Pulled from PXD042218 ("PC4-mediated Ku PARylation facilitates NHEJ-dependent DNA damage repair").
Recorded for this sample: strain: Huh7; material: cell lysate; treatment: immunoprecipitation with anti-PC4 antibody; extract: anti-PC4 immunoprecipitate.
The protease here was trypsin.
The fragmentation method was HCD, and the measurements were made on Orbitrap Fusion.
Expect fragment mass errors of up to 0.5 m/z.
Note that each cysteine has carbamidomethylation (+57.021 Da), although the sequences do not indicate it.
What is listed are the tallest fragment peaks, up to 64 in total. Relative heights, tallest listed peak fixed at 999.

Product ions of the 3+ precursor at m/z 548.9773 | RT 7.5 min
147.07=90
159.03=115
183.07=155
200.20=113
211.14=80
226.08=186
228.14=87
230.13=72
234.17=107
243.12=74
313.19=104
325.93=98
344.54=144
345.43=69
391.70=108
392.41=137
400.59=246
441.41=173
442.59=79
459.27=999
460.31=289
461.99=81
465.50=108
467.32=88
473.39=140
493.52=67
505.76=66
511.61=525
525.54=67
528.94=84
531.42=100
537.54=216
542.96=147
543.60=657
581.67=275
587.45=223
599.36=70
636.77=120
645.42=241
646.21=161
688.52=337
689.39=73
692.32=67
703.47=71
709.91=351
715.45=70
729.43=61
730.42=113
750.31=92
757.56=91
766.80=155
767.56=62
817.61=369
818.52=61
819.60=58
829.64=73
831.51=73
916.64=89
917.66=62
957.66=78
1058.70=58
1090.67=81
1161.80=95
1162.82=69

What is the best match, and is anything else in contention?
LNKKASSVETKPGASK
Match probability: 99%

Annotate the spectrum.
y1 at 147.07; a2 at 200.20; b2-NH3 at 211.14; b2 at 228.14; y5^2 at 230.13; y2 at 234.17; y5-H2O at 441.41; y5 at 459.27; y5 iso1 at 460.31; y10-H2O^2 at 493.52; y15^3 at 511.61; b5-H2O or y11-NH3^2 at 537.54; y12^2 at 581.67; y6 at 587.45; y13^2 at 645.42; y7 at 688.52; y7 iso1 at 689.39; b7 at 729.43; b15^2 at 750.31; y15-H2O^2 at 757.56; y15^2 at 766.80; y8 at 817.61; y8 iso1 at 818.52; y9 at 916.64; y9 iso1 at 917.66; b9 at 957.66; b10 at 1058.70; y11 at 1090.67; y12 at 1161.80; y12 iso1 at 1162.82

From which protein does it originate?
Histone H1.1 (H1-1, Q02539), residues 110 to 125.

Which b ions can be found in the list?
b2, b7, b9, b10 and b15.

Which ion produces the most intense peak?
The peak at m/z 459.27 is y5: the last 5 residues (PGASK), charge 1+.